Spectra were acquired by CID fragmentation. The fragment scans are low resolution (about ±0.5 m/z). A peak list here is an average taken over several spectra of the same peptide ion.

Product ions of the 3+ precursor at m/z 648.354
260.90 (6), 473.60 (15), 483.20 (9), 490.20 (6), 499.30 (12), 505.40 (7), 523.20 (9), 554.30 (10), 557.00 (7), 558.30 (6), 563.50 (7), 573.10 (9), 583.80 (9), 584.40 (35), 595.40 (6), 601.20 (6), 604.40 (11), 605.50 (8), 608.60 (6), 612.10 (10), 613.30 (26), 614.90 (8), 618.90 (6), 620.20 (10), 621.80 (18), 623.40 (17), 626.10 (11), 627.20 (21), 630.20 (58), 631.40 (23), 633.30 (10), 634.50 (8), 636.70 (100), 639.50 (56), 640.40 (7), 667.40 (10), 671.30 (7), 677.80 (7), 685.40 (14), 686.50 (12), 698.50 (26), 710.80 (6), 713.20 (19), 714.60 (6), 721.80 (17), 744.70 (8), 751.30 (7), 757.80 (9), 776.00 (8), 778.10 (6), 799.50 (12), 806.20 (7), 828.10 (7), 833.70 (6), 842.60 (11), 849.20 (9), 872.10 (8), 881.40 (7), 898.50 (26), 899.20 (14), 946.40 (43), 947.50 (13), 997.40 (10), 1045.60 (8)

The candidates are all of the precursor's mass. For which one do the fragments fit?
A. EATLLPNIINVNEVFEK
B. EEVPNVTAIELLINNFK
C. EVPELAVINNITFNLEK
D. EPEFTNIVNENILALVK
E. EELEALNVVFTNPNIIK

Option E, EELEALNVVFTNPNIIK. Matched b and y fragment ions: 2 for A, 2 for B, 4 for C, 4 for D and 15 for E.

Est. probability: 99%
Fragment annotation: b(4)-H2O at 483.20, b(9)++ at 499.30, y(9)++ at 523.20, b(5)-H2O at 554.30, y(10)++ or b(10)++ at 573.10, y(5) at 584.40, b(11)++ at 623.40, y(11)++ at 630.20, b(6)-H2O at 667.40, b(6) at 685.40, y(6) at 698.50, y(7) at 799.50, b(15)++ at 842.60, b(8) at 898.50, b(16)++ at 899.20, y(8) at 946.40, y(8) iso1 at 947.50, y(9) at 1045.60